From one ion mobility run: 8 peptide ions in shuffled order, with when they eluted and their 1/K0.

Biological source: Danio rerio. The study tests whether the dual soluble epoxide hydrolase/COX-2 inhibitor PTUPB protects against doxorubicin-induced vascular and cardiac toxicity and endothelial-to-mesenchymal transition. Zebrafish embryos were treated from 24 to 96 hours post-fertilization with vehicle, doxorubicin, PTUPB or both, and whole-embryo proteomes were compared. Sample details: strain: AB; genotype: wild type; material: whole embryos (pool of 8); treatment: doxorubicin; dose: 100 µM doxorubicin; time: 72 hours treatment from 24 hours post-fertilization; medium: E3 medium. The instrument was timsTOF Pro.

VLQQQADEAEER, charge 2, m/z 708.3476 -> 1/K0 0.937, RT 54.2 min
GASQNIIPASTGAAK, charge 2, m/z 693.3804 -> 1/K0 0.930, RT 55.8 min
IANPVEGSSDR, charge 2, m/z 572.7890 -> 1/K0 0.842, RT 55.4 min
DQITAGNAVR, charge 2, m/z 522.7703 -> 1/K0 0.814, RT 23.4 min
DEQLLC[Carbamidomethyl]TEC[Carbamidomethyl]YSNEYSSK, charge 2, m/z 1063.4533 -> 1/K0 1.148, RT 55.6 min
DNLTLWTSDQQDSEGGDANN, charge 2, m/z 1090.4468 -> 1/K0 1.133, RT 47.5 min
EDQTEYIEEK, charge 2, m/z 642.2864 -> 1/K0 0.907, RT 53.1 min
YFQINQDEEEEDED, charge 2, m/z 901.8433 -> 1/K0 1.031, RT 41.4 min